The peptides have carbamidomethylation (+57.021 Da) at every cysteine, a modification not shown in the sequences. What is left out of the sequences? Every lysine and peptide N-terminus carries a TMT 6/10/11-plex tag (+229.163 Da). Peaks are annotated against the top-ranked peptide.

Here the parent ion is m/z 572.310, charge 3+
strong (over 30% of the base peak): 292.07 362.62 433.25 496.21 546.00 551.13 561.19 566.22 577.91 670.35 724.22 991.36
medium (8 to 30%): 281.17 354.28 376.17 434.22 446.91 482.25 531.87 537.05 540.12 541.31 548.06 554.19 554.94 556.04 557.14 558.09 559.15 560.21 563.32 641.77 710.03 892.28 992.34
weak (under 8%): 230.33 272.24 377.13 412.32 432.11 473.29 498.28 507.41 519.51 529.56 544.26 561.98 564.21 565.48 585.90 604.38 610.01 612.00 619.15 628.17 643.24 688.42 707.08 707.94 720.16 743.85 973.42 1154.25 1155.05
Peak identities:
376.17 y1
433.25 y2
561.19 y3
281.17 y3(2+)
724.22 y4
362.62 y4(2+)
412.32 y5(2+)
498.28 y7(2+)
619.15 b4
720.16 b5
892.28 b7
446.91 b7(2+)
991.36 b8
496.21 b8(2+)
577.91 b9(2+)
670.35 b11(2+)
544.26 y3-NH3
973.42 b8-H2O
540.12 y8-NH3(2+) or y8-H2O(2+)
641.77 b10(2+) or y10-H2O(2+)
566.22 precursor-H2O(3+)
377.13 y1 13C
434.22 y2 13C
992.34 b8 13C
Proposed peptides:
  GQGFTDGVYQGK: very strong
Elemental formula: C71[13C]8H121N17[15N]2O23
Matched intensity: 60%
Bonds covered: 7 of 11
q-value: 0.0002
Protein's organism: Mus musculus
Measured neutral mass: 1713.908 Da

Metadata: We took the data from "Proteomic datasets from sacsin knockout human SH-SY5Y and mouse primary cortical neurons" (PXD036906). Species sampled: Mus musculus. The proteins were cleaved with trypsin. Fragment ions were generated by CID. Expect fragment mass errors of up to 0.5 m/z.